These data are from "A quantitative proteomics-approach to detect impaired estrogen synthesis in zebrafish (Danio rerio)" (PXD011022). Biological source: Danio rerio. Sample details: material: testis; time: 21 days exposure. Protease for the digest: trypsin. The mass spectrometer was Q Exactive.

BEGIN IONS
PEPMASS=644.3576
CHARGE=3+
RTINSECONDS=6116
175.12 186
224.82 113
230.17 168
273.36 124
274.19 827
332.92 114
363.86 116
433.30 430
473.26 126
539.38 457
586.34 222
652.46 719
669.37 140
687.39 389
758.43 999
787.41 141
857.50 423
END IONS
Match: [TMT6plex]-ENLTAVVVGTITDDVR
Posterior probability: 0.90
Mods: a TMT 6/10/11-plex tag on the N-terminus
Chemical formula: C80[13C]4H144N21[15N]O29
Monoisotopic mass: 1930.0574 Da
Share of listed intensity explained: 61%
Bond coverage: 7 of 15
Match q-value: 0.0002
Organism: Danio rerio
Residues the ladder does not order: E1-N2, V7-D14
Fragment assignments: 175.12 y1, 274.19 y2, 473.26 b2, 586.34 b3, 687.39 b4, 758.43 b5, 857.50 b6, 669.37 b4-H2O, 230.17 whole tag